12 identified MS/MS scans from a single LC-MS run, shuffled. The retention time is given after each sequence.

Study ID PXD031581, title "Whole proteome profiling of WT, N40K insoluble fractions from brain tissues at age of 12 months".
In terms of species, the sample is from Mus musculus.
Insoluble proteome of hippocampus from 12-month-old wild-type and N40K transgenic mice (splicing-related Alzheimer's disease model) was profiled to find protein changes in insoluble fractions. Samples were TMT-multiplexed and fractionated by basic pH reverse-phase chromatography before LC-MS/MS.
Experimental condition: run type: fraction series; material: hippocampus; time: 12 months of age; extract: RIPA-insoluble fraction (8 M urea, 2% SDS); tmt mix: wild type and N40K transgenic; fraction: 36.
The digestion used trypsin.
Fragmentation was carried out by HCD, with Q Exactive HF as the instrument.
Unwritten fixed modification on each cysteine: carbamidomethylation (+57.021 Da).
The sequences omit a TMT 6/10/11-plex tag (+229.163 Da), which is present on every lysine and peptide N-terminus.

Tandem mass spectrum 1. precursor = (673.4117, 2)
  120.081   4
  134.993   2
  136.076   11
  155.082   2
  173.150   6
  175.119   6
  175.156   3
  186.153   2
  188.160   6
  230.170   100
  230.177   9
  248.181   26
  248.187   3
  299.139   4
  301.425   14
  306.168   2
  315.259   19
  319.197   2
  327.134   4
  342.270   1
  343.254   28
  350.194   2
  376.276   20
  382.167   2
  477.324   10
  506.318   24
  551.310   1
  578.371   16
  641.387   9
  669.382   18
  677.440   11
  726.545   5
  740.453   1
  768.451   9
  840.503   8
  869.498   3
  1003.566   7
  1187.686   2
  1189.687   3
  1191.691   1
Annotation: 230.170 [intact tag], 343.254 [b1], 506.318 [b2], 376.276 [y1], 315.259 [a1], 669.382 [b3], 578.371 [y3], 136.076 [immonium Y], 677.440 [y4], 477.324 [y2], 768.451 [b4], 641.387 [a3], 840.503 [y5], 1003.566 [y6], 327.134 [YY internal], 299.139 [YY-CO internal], 869.498 [b5], 740.453 [a4]
Potential peptides:
  LYYVTTK (very strong)
tR = 48.5 min

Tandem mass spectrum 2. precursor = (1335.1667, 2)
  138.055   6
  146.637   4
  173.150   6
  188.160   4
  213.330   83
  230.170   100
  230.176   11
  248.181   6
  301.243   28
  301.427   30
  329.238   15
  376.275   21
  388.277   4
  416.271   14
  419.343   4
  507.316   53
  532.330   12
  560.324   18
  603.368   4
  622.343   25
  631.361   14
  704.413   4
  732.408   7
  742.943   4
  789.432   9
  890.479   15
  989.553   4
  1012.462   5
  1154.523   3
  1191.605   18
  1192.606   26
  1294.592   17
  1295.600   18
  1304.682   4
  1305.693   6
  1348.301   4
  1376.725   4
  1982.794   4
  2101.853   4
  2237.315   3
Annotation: 230.170 [intact tag], 507.316 [y2], 301.243 [a1], 1192.606 [b11 13C], 622.343 [y3], 376.275 [y1], 1295.600 [y10 13C], 1191.605 [b11], 560.324 [b4], 1294.592 [y10], 329.238 [b1], 890.479 [b8], 631.361 [b5], 416.271 [b2], 532.330 [a4], 789.432 [b7], 732.408 [b6], 1305.693 [b12 13C], 1012.462 [y7], 388.277 [a2], 603.368 [a5], 1304.682 [b12], 704.413 [a6], 989.553 [b9]
Potential peptides:
  VSGSATGTVSDLAPGQSGMDDMK (very strong)
tR = 51.6 min

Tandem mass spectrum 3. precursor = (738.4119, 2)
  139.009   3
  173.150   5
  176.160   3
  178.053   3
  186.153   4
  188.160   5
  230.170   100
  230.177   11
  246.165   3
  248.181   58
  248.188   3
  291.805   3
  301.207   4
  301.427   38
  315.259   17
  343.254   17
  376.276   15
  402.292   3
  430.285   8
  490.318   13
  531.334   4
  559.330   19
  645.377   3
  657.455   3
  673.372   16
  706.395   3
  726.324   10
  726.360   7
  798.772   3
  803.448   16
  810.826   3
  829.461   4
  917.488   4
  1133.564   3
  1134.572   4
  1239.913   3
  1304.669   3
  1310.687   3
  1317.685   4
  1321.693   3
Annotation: 230.170 [intact tag], 559.330 [b3], 343.254 [b1], 315.259 [a1], 803.448 [y5], 673.372 [b4], 376.276 [y1], 490.318 [y2], 430.285 [b2], 917.488 [y6], 531.334 [a3], 1134.572 [y8 13C], 706.395 [y4], 402.292 [a2], 1133.564 [y8], 645.377 [a4]
Potential peptides:
  LSENPSENK (very strong)
tR = 28.9 min

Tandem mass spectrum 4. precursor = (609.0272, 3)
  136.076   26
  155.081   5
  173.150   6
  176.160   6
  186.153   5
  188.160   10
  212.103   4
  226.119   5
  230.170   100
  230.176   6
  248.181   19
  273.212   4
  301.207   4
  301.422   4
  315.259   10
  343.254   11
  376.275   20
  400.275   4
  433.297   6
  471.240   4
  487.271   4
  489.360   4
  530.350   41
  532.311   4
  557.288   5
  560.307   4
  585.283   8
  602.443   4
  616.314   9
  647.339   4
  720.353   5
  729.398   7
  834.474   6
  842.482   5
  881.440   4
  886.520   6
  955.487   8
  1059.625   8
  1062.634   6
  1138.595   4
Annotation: 230.170 [intact tag], 530.350 [y3], 376.275 [y1], 343.254 [b1], 315.259 [a1], 433.297 [y2], 647.339 [b4], 881.440 [b6], 400.275 [b2], 560.307 [b3], 532.311 [a3]
Potential peptides:
  LGCSFSGKPGK (very strong)
tR = 40.3 min

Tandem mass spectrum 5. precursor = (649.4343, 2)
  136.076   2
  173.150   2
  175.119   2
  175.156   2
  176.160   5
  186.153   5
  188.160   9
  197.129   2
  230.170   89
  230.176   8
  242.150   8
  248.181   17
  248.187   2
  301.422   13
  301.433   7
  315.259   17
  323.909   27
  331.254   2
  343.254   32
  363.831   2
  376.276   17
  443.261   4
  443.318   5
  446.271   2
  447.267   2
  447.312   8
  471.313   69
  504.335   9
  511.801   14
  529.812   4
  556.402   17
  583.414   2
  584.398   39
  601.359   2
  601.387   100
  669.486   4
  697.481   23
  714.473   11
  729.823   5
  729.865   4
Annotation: 601.387 [y4], 230.170 [intact tag], 471.313 [b2], 584.398 [b3], 343.254 [b1], 697.481 [b4], 556.402 [a3], 315.259 [a1], 376.276 [y1], 714.473 [y5], 504.335 [y3], 242.150 [QI internal], 447.312 [y2], 443.318 [a2], 669.486 [a4]
Potential peptides:
  LQIIPGAK (very strong)
tR = 57.8 min

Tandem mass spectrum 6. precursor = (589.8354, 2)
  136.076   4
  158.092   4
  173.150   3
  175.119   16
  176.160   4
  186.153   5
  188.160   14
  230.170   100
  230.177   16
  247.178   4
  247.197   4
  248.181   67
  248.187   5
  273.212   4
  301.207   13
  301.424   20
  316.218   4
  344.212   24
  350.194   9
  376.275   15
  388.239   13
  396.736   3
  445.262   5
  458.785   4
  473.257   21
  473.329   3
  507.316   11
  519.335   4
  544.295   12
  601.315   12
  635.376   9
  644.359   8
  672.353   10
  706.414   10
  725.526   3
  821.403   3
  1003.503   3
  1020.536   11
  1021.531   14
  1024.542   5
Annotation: 230.170 [intact tag], 344.212 [b1], 473.257 [b2], 376.275 [y1], 601.315 [b4], 544.295 [b3], 507.316 [y2], 706.414 [y5], 672.353 [b5], 635.376 [y4], 644.359 [a5], 445.262 [a2], 316.218 [a1]
Potential peptides:
  NEAGAMK (very strong)
tR = 22.8 min

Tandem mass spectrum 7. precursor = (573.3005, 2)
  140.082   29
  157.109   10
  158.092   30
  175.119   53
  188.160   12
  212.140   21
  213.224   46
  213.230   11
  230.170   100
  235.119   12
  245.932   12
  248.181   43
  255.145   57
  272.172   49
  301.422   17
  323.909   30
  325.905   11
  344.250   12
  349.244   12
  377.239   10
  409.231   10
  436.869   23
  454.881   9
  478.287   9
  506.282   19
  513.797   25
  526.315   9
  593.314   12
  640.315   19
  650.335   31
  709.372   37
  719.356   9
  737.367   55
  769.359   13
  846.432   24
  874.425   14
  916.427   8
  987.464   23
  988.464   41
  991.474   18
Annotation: 230.170 [intact tag], 255.145 [y2-NH3], 737.367 [b5], 175.119 [y1], 272.172 [y2], 709.372 [a5], 650.335 [b4], 158.092 [y1-NH3], 846.432 [a6], 506.282 [b2], 640.315 [y6], 874.425 [b6], 769.359 [y7], 593.314 [b3], 349.244 [a1], 235.119 [HP internal], 157.109 [y1-H2O], 409.231 [y3], 377.239 [b1], 478.287 [a2], 719.356 [b5-H2O]
Potential peptides:
  FESGSHPR (very strong)
tR = 17.6 min

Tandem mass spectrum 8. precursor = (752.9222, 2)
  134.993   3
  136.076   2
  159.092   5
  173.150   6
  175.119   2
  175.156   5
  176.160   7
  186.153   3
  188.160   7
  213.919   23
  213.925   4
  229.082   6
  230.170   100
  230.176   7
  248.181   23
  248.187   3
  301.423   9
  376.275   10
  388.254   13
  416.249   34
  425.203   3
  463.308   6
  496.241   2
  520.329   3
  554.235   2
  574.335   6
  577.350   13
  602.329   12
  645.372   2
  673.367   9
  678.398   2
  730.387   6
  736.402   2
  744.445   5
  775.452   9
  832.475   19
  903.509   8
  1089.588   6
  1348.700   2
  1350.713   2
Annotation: 230.170 [intact tag], 416.249 [b1], 832.475 [y7], 577.350 [y4], 388.254 [a1], 602.329 [b2], 376.275 [y1], 673.367 [b3], 775.452 [y6], 903.509 [y8], 574.335 [a2], 463.308 [y2], 1089.588 [y9], 730.387 [b4], 159.092 [immonium W], 520.329 [y3], 645.372 [a3], 678.398 [y5]
Potential peptides:
  WWAGPTGGSK (very strong)
tR = 50.6 min

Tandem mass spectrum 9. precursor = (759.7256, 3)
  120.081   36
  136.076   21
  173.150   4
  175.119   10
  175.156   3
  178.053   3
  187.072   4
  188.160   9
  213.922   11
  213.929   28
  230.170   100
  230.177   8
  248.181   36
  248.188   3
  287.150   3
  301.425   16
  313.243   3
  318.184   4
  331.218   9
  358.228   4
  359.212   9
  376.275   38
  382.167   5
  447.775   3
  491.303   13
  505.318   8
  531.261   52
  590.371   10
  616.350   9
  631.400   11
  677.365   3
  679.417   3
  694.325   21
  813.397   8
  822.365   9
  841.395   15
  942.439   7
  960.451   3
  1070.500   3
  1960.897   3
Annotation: 230.170 [intact tag], 531.261 [b3], 376.275 [y1], 120.081 [immonium F], 136.076 [immonium Y], 694.325 [b4], 841.395 [b5], 491.303 [y2], 590.371 [y3], 359.212 [b1], 331.218 [a1], 813.397 [a5], 942.439 [b6], 187.072 [GE internal], 1070.500 [b7]
Potential peptides:
  EGDYFTQQGEFRVDK (very strong)
tR = 48.6 min

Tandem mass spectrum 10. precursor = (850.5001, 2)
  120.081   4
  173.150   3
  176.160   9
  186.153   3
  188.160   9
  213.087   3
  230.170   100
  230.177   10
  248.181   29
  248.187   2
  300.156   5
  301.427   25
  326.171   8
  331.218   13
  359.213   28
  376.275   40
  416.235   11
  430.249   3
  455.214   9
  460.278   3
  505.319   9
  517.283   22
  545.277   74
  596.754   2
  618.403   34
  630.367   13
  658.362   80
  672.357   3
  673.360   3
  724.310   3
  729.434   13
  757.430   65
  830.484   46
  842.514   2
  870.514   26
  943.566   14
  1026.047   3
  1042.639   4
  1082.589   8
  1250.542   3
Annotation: 230.170 [intact tag], 658.362 [b4], 545.277 [b3], 757.430 [b5], 830.484 [y5], 376.275 [y1], 618.403 [y3], 359.213 [b1], 870.514 [b6], 517.283 [a3], 943.566 [y6], 729.434 [a5], 331.218 [a1], 630.367 [a4], 416.235 [b2], 505.319 [y2], 455.214 [PDLE internal], 1082.589 [b8], 326.171 [LPD internal], 300.156 [GEL internal], 1042.639 [y7], 213.087 [PD internal], 842.514 [a6]
Potential peptides:
  EGELVLPDLEK (very strong)
tR = 74.5 min

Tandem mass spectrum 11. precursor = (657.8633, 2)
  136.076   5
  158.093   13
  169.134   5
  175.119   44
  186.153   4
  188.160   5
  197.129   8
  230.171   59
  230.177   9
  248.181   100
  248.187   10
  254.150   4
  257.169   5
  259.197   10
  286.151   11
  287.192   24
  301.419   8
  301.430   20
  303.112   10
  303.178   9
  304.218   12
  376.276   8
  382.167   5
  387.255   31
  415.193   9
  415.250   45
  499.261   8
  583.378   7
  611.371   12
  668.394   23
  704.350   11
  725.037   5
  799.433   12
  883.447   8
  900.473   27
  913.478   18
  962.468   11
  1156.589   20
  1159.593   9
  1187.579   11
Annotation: 230.171 [intact tag], 415.250 [b2], 175.119 [y1], 387.255 [a2], 900.473 [y8], 287.192 [b1], 668.394 [b5], 913.478 [b7], 158.093 [y1-NH3], 611.371 [b4], 799.433 [b6], 704.350 [y6], 286.151 [y2-NH3], 259.197 [a1], 303.112 [GMN internal], 303.178 [y2], 197.129 [PV internal], 499.261 [y4-NH3], 883.447 [y8-NH3], 583.378 [a4], 169.134 [PV-CO internal], 254.150 [PVG internal]
Potential peptides:
  GQPVGMNVQR (very strong)
tR = 26.7 min

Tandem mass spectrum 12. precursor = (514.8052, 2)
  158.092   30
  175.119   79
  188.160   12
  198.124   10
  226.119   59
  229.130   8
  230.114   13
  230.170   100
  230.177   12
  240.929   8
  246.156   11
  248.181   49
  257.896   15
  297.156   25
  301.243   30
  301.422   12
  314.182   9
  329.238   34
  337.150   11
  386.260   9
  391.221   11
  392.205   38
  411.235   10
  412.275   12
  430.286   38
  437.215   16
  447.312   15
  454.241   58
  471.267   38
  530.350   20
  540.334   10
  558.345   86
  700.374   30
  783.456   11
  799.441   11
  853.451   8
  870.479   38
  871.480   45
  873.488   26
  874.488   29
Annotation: 230.170 [intact tag], 558.345 [b3], 175.119 [y1], 226.119 [QP internal], 454.241 [y4-NH3], 430.286 [b2], 471.267 [y4], 329.238 [b1], 158.092 [y1-NH3], 301.243 [a1], 700.374 [y6], 297.156 [PQA internal], 530.350 [a3], 230.114 [TQ internal], 412.275 [b2-H2O], 246.156 [y2], 783.456 [b5], 198.124 [QP-CO internal], 540.334 [b3-H2O], 229.130 [y2-NH3]
Potential peptides:
  VTQPQAR (very strong)
tR = 18.1 min